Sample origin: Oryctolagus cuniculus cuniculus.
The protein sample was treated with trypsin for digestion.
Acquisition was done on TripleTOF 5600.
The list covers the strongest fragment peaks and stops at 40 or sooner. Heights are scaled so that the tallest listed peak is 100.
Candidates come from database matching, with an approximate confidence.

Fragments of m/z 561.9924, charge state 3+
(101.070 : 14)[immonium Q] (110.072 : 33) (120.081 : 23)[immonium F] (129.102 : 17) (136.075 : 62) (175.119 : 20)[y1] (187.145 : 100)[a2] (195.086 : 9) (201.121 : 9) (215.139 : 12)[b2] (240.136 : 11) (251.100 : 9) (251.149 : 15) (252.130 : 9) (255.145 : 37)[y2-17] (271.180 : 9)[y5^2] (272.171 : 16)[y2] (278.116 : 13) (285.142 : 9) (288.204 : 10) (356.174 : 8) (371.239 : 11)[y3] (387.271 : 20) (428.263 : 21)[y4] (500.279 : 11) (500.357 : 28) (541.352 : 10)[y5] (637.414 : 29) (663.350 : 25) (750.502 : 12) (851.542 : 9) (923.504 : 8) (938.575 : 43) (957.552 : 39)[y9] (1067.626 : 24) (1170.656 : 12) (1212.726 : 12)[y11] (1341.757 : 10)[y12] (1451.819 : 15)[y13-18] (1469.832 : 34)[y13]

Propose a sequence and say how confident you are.
TLQEVRPTAFLGVPR
Confidence: 99%

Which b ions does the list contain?
b2.

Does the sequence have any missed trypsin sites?
Zero.

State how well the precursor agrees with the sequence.
Error in ppm: +5.1 (calculated m/z 561.9895).

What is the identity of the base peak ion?
m/z 187.145: a2, the first 2 residues (TL), charge 1+, minus CO.